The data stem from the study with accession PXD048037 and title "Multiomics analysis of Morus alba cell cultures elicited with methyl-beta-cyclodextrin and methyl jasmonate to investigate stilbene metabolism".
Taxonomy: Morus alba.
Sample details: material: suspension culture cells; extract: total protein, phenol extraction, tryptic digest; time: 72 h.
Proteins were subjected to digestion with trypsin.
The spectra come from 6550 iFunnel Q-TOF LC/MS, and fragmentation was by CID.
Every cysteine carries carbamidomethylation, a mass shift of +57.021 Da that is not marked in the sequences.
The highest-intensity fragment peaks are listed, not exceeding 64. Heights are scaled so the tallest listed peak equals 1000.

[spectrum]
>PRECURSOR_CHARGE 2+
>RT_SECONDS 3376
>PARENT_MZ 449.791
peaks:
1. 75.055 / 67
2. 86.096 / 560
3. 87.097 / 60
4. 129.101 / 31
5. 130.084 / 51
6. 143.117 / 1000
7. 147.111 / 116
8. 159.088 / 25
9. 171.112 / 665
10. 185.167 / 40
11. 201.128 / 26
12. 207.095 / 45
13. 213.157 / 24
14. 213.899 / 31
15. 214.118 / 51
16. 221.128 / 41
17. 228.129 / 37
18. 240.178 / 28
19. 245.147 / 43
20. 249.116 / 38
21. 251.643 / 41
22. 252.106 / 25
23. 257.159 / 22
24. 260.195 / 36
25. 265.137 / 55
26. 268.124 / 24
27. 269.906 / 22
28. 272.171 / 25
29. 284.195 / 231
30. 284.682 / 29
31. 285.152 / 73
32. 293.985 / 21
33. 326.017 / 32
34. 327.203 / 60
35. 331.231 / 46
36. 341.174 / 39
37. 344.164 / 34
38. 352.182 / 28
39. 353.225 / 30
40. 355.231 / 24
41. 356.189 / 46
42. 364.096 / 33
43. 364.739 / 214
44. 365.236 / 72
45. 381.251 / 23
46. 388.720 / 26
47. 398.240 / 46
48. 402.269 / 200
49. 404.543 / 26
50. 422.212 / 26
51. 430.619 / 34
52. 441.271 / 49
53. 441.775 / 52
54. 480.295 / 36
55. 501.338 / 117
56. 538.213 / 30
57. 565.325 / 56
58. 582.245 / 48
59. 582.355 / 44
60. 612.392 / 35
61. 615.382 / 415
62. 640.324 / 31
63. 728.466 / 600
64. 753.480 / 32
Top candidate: GILNVAAIK
Probability: 0.99
Calculated mass: 897.5648 Da
Intensity explained: 75%
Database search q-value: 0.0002
Protein: RuBisCO large subunit-binding protein subunit alpha (L484_007494, W9SAI5)
Position in protein: 312-320
Order taken from the database: G1-I2
Fragment annotation:
* 147.111 = y1
* 260.195 = y2
* 331.231 = y3
* 402.269 = y4
* 501.338 = y5
* 615.382 = y6
* 728.466 = y7
* 364.739 = y7²⁺
* 171.112 = b2
* 284.195 = b3
* 398.240 = b4
* 129.101 = y1-H2O
* 130.084 = y1-NH3
* 143.117 = a2
* 441.271 = precursor-NH3²⁺
* 214.118 = int NV
* 327.203 = int LNV
* 355.231 = int VAAI
* 356.189 = int NVAA
* 86.096 = imm L/I
* 441.775 = precursor-NH3²⁺ 13C